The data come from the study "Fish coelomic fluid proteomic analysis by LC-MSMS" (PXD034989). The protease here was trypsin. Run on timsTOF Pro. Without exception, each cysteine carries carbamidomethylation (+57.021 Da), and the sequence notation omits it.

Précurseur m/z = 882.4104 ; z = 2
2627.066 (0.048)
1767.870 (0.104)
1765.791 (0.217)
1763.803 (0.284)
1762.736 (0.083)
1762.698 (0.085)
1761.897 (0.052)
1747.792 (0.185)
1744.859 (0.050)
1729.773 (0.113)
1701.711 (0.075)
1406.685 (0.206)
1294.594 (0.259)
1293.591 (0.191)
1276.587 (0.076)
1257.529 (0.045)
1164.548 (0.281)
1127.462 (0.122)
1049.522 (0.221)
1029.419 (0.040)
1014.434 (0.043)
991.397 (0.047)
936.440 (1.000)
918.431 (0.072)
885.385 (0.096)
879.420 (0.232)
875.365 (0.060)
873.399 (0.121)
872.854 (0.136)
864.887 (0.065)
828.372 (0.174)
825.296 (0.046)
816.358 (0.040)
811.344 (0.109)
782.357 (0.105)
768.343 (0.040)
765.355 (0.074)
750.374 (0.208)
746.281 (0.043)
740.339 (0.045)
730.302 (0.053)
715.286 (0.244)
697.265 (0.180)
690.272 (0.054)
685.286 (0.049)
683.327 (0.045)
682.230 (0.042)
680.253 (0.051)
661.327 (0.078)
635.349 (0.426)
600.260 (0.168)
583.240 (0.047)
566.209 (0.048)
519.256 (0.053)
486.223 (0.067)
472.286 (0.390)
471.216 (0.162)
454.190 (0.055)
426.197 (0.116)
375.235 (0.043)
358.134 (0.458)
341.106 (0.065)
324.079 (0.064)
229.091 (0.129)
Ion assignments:
375.235: y3 +VTR
472.286: y4 +P
635.349: y5 +Y
750.374: y6 +D
879.420: y7 +E
936.440: y8 +G
1049.522: y9 +L
1164.548: y10 +D
1293.591: y11 +E
1406.685: y12 +I
229.091: b2 +NN
358.134: b3 +E
471.216: b4 +I
600.260: b5 +E
715.286: b6 +D
828.372: b7 +L
885.385: b8 +G
1014.434: b9 +E
918.431: y8-H2O
341.106: b3-NH3
454.190: b4-NH3
811.344: b7-NH3
873.399: p-H2O++
1763.803: p
1294.594: y11 isotope
Assignment: NNEIEDLGEDYPVTR
Conf.: 0.99
Modifications: none; Matched intensity: 66%; Bond coverage: 11 of 14; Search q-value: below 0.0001; Precursor neutral mass: 1762.806 Da